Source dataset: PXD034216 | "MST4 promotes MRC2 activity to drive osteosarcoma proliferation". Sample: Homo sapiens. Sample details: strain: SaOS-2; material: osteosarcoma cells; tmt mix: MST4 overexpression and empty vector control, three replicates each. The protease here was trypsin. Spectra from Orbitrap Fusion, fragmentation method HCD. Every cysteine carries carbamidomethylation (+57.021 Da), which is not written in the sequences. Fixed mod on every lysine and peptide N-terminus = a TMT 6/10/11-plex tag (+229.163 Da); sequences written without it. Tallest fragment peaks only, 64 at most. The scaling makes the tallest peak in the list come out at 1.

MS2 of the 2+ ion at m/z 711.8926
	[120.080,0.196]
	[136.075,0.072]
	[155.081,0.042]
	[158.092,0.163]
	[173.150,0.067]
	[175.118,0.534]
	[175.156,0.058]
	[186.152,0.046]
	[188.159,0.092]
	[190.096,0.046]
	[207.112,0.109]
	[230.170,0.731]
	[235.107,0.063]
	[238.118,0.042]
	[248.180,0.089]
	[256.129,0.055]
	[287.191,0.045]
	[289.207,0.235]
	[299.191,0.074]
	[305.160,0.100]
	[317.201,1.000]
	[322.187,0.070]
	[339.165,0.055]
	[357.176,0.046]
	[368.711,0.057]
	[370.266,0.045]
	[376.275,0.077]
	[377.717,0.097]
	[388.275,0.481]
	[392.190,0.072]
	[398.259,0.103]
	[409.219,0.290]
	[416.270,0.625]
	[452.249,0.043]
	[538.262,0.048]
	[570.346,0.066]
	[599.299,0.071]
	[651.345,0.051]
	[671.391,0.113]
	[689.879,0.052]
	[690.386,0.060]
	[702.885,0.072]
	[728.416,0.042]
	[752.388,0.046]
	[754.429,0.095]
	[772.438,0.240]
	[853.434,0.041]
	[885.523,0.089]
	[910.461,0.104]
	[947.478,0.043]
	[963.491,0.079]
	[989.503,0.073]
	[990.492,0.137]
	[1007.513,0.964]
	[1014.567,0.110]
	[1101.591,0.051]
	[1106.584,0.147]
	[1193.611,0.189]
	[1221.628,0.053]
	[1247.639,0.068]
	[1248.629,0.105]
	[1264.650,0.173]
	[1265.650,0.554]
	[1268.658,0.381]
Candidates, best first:
- SVPGTTLESFR - 99%
Molecular formula: C60[13C]4H104N15[15N]O20
Backbone bonds with an ion: 10 of 10
Taxon: Homo sapiens
Stretches of unproven order: none
Annotation:
120.080: imm. F
155.081: internal PG
158.092: y1-NH3
175.118: y1
207.112: internal SF-CO
230.170: whole tag
235.107: internal SF
238.118: internal PGT-H2O
256.129: internal PGT
289.207: a1
305.160: y2-NH3
317.201: b1
322.187: y2
357.176: internal PGTT
388.275: a2
392.190: y3-NH3
398.259: b2-H2O
409.219: y3
416.270: b2
538.262: y4
570.346: b4
599.299: internal PGTTLE
651.345: y5
671.391: b5
702.885: parent-H2O(2+)
752.388: y6
754.429: b6-H2O
772.438: b6
853.434: y7
885.523: b7
910.461: y8
989.503: y9-H2O
990.492: y9-NH3
1007.513: y9
1014.567: b8
1101.591: b9
1106.584: y10